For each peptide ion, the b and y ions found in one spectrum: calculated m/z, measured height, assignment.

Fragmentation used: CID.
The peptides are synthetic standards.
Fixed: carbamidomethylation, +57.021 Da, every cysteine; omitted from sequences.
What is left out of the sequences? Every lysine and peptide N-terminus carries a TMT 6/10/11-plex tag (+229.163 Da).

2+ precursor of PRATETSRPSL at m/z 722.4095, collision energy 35
(280.164,10) y5++
(316.187,130) y3
(392.729,30) b5++
(443.253,10) b6++
(472.288,30) y4
(483.324,70) b2
(486.769,40) b7++
(554.361,20) b3
(559.320,50) y5
(564.820,999) b8++
(613.346,100) b9++
(655.409,60) b4
(656.862,260) b10++
(660.367,519) y6
(784.451,480) b5
(789.410,20) y7
(885.499,40) b6
(890.458,40) y8
(961.495,160) y9
(972.531,70) b7
(1128.632,30) b8

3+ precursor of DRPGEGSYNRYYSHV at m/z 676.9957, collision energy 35
(251.153,26) b2++
(255.145,53) y2
(328.190,26) b4++
(342.177,53) y3
(345.197,105) b1
(392.711,105) b5++
(464.738,53) b7++
(501.298,53) b2
(505.241,53) y4
(546.270,79) b8++
(551.259,26) y8++
(594.775,53) y9++
(598.351,526) b3
(603.291,105) b9++
(623.286,394) y10++
(655.372,999) b4
(681.342,26) b10++
(762.873,53) b11++
(764.844,53) y13++
(784.415,79) b5
(824.405,53) y6
(842.895,289) y14++
(844.405,131) b12++
(887.921,158) b13++
(928.469,105) b7
(938.448,105) y7
(956.450,105) b14++
(1245.565,53) y10

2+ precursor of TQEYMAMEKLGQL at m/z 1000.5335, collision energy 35
(458.787,10) y6++
(459.276,60) b2
(588.319,190) b3
(625.346,20) y9++
(706.878,10) y10++
(751.382,170) b4
(771.399,140) y11++
(785.904,380) b9++
(787.524,250) y5
(835.428,120) y12++
(842.446,549) b10++
(870.957,470) b11++
(882.423,190) b5
(916.567,140) y6
(934.986,999) b12++
(953.460,190) b6
(1047.607,130) y7
(1084.500,90) b7
(1118.644,160) y8
(1213.543,160) b8
(1249.685,120) y9
(1412.748,110) y10
(1541.791,40) y11
(1570.801,10) b9

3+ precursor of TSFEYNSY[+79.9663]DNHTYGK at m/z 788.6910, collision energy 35
(331.218,60) b1
(376.276,180) y1
(418.250,160) b2
(433.297,519) y2
(474.759,160) y6++
(532.272,50) y7++
(565.318,60) b3
(596.361,979) y3
(653.787,60) y8++
(694.361,270) b4
(697.408,999) y4
(754.324,80) y10++
(834.467,539) y5
(835.856,250) y11++
(857.424,150) b5
(884.856,330) b12++
(900.377,20) y12++
(948.510,120) y6
(966.388,80) b13++
(971.467,200) b6
(973.912,40) y13++
(994.899,80) b14++
(1017.428,100) y14++
(1058.499,70) b7
(1063.537,50) y7
(1301.529,20) b8
(1416.556,260) b9
(1530.599,140) b10

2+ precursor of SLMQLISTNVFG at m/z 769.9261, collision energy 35
(436.219,62) y4
(624.299,375) y6
(689.385,125) b4
(737.383,437) y7
(802.469,125) b5
(915.553,999) b6
(1002.586,62) b7
(1103.633,125) b8
(1316.745,62) b10

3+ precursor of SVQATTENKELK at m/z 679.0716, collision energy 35
(317.202,250) b1
(376.276,458) y1
(416.271,208) b2
(488.334,250) y4++
(489.360,458) y2
(544.329,416) b3
(545.355,999) y5++
(609.877,125) y6++
(615.366,416) b4
(618.402,291) y3
(660.400,416) y7++
(709.406,416) b9++
(710.924,375) y8++
(716.414,166) b5
(746.443,541) y9++
(773.927,583) b10++
(810.472,624) y10++
(817.462,125) b6
(830.470,333) b11++
(860.006,624) y11++
(946.504,250) b7
(1060.547,83) b8
(1089.703,83) y5

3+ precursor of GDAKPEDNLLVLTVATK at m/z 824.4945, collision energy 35
(376.276,294) y1
(402.219,98) b2
(415.760,78) b4++
(431.284,20) y6++
(473.256,39) b3
(477.323,235) y2
(528.808,98) b6++
(537.360,20) y8++
(548.361,490) y3
(586.322,666) b7++
(643.343,137) b8++
(647.429,294) y4
(650.924,20) y10++
(699.885,372) b9++
(708.437,20) y11++
(748.477,411) y5
(756.427,999) b10++
(772.958,39) y12++
(805.961,999) b11++
(830.514,39) b4
(861.561,450) y6
(862.503,823) b12++
(913.027,333) b13++
(927.566,39) b5
(960.629,215) y7
(962.561,98) b14++
(998.080,294) b15++
(1035.632,137) y15++
(1048.604,157) b16++
(1056.609,137) b6
(1073.713,98) y8
(1093.146,20) y16++
(1171.636,39) b7
(1186.797,20) y9
(1300.840,118) y10

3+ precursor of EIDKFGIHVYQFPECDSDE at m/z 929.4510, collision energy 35
(359.213,22) b1
(465.146,11) y4
(472.297,11) b2
(472.794,22) b4++
(546.329,22) b5++
(574.839,67) b6++
(587.324,112) b3
(625.177,56) y5
(631.381,146) b7++
(699.911,539) b8++
(749.445,281) b9++
(754.220,45) y6
(763.299,22) y12++
(819.841,67) y13++
(830.977,404) b10++
(848.351,101) y14++
(851.272,561) y7
(895.006,775) b11++
(944.582,34) b4
(968.540,999) b12++
(998.341,202) y8
(1017.067,45) b13++
(1081.588,202) b14++
(1091.650,22) b5
(1100.515,34) y16++
(1126.399,56) y9
(1148.672,34) b6
(1158.028,11) y17++
(1161.603,22) b15++
(1214.570,34) y18++
(1219.117,22) b16++
(1261.756,56) b7
(1262.633,56) b17++
(1289.463,90) y10
(1388.531,22) y11
(1398.815,11) b8
(1497.883,11) b9
(1525.590,22) y12

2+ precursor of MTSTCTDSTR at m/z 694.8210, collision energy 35
(276.167,20) y2
(361.211,120) b1
(363.199,689) y3
(462.258,70) b2
(478.226,50) y4
(549.290,50) b3
(579.273,40) y5
(650.338,130) b4
(739.304,50) y6
(810.369,70) b5
(840.352,50) y7
(911.416,90) b6
(927.384,110) y8
(1026.443,999) b7
(1028.431,260) y9
(1113.475,70) b8
(1214.523,50) b9

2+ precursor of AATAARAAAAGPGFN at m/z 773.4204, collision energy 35
(280.129,30) y2
(301.207,30) b1
(372.244,61) b2
(434.203,91) y4
(457.274,61) b8++
(473.292,61) b3
(491.225,136) y5
(492.793,121) b9++
(528.312,151) b10++
(544.329,106) b4
(556.822,182) b11++
(562.262,76) y6
(587.802,30) y13++
(605.349,121) b12++
(615.366,182) b5
(623.320,91) y14++
(633.299,121) y7
(633.859,242) b13++
(707.394,999) b14++
(913.542,121) b8
(931.474,15) y10
(984.579,106) b9
(1002.512,45) y11
(1055.616,242) b10
(1073.549,45) y12
(1112.637,151) b11
(1174.596,91) y13
(1245.633,91) y14

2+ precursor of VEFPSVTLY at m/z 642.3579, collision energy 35
(295.165,250) y2
(396.213,250) y3
(458.281,125) b2
(495.281,999) y4
(582.313,62) y5
(605.350,375) b3
(679.366,187) y6
(789.434,62) b5
(888.503,625) b6
(989.551,687) b7
(1102.635,62) b8